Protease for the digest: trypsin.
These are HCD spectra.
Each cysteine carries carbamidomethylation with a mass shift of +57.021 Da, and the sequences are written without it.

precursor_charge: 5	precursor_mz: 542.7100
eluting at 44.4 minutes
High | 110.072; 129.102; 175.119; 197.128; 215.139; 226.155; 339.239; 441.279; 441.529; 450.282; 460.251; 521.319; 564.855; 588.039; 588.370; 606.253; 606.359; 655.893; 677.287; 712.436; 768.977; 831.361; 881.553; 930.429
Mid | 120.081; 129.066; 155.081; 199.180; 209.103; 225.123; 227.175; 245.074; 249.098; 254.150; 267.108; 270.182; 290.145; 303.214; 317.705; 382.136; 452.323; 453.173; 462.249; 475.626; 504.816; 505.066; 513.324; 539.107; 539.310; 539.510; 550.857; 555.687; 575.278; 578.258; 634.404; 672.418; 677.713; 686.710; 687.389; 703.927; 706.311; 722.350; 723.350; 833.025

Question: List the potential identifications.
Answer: {"EIDEHAPGVPKILVGNRLHLAFKR": "high"}

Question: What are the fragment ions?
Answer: {"110.072": "immonium H", "120.081": "immonium F", "155.081": "int. PG", "175.119": "y1", "197.128": "int. VP", "199.180": "int. IL-28", "209.103": "int. HA", "215.139": "a2", "225.123": "b2-18", "226.155": "int. PK", "227.175": "int. IL", "249.098": "int. EH-18", "254.150": "int. PGV", "267.108": "int. EH", "270.182": "int. LVG", "303.214": "y2", "317.705": "y5(2+)", "339.239": "int. PKI", "382.136": "int. DEH", "450.282": "y3", "452.323": "int. PKIL", "453.173": "int. DEHA", "521.319": "y4", "539.107": "parent-18(5+)", "539.310": "parent-17(5+)", "539.510": "parent-17(5+) isotope", "555.687": "y14(3+)", "588.039": "y15(3+)", "588.370": "y15(3+) isotope", "606.253": "b5-18", "606.359": "y10(2+)", "634.404": "y5", "655.893": "y11(2+)", "672.418": "y18(3+)", "677.287": "b6-18", "703.927": "y12-17(2+)", "712.436": "y12(2+)", "768.977": "y13(2+)", "831.361": "b8-18", "833.025": "y14(2+)", "881.553": "y15(2+)", "930.429": "b9-18"}